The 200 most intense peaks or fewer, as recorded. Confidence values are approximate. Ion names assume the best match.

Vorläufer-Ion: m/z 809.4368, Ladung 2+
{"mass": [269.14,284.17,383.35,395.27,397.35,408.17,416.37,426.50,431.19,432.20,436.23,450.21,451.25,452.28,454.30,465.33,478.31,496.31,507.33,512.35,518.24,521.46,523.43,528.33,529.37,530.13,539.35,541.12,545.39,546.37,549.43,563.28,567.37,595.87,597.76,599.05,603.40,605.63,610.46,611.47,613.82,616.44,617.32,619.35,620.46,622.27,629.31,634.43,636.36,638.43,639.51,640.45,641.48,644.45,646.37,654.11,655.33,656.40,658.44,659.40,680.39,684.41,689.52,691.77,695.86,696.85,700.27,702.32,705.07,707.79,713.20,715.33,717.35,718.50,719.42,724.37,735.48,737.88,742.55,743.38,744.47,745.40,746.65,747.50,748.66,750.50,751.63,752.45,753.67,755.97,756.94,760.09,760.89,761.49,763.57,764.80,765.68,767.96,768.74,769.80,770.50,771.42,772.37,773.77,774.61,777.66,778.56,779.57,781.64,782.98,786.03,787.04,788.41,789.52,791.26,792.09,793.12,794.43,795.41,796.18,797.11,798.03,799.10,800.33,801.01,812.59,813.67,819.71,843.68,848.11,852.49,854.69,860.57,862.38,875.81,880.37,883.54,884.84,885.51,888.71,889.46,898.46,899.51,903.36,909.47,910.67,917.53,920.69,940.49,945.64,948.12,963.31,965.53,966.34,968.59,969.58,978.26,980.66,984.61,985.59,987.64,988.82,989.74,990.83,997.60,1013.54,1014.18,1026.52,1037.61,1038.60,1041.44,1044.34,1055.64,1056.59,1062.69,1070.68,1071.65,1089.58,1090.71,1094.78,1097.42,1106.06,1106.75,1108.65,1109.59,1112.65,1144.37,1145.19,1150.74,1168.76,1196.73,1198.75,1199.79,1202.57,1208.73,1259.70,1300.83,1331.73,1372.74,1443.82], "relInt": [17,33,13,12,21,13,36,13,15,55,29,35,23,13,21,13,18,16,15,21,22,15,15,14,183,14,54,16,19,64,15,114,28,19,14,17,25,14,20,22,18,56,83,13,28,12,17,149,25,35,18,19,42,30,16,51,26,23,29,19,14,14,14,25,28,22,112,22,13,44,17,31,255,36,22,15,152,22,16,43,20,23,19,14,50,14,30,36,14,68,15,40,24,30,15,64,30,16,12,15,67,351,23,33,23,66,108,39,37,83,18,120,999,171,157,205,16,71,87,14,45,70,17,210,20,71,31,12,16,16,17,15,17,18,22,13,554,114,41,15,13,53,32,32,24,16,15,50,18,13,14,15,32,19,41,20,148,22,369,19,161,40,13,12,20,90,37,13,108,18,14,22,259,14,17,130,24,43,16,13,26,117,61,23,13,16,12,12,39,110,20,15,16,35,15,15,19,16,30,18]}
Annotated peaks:
* 416.37 = y4
* 529.37 = y5 +L
* 658.44 = y6 +E
* 812.59 = y8 +PG
* 883.54 = y9 +A
* 984.61 = y10 +T
* 1055.64 = y11 +A
* 1168.76 = y12 +L
* 450.21 = b4
* 563.28 = b5 +L
* 634.43 = b6 +A
* 735.48 = b7 +T
* 1089.58 = b11
* 1202.57 = b12 +L
* 1372.74 = b14 +GL
* 512.35 = y5-NH3
* 641.48 = y6-NH3
* 794.43 = y8-H2O
* 795.41 = y8-NH3
* 1037.61 = y11-H2O
* 1150.74 = y12-H2O
* 432.20 = b4-H2O
* 616.44 = b6-H2O
* 617.32 = b6-NH3
* 717.35 = b7-H2O
* 788.41 = b8-H2O
* 885.51 = b9-H2O
* 800.33 = prec-H2O²⁺
* 718.50 = b7-H2O 13C
* 789.52 = b8-H2O 13C
* 813.67 = y8 13C
* 985.59 = y10 13C
* 1056.59 = y11 13C
* 1090.71 = b11 13C
Peptide: [+57.0215]-GATYLATAPGELGLAR
Estimated confidence: doubtful, 30%
Other candidates: another sequence or form (leaning, 70%)
Neutral mass: 1616.859 Da

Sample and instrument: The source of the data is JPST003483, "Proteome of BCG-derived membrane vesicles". The analysed material came from Mycobacterium tuberculosis variant bovis BCG. The protease here was trypsin. Instrument: LTQ Orbitrap Velos Pro. Fragments were measured at unit resolution, so match them within 0.5 m/z.